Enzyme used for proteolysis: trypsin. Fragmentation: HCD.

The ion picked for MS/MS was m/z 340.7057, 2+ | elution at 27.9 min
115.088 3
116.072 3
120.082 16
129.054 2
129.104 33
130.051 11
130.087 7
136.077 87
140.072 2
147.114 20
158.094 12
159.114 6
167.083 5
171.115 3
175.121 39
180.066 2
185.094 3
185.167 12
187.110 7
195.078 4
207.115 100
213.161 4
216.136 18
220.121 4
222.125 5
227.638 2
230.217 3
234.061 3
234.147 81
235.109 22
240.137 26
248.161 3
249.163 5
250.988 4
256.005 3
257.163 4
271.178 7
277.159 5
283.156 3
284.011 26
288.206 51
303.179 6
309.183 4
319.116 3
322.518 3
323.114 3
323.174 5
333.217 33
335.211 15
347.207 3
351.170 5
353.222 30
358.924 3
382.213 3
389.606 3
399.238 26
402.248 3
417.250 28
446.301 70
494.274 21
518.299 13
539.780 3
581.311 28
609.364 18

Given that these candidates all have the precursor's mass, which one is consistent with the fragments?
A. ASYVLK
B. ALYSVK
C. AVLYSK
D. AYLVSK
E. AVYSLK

D, peptide AYLVSK. b and y ions matched in the spectrum: 2 for A, 3 for B, 4 for C, 6 for D and 3 for E.

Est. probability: 98%
Peak annotations:
  129.104 y1-H2O
  130.087 y1-NH3
  136.077 imm(Y)
  147.114 y1
  159.114 int. VS-CO
  185.167 int. LV-CO
  187.110 int. VS
  207.115 a2
  213.161 int. LV
  216.136 y2-H2O
  234.147 y2
  235.109 b2
  249.163 int. YL-CO
  277.159 int. YL
  333.217 y3
  446.301 y4
  609.364 y5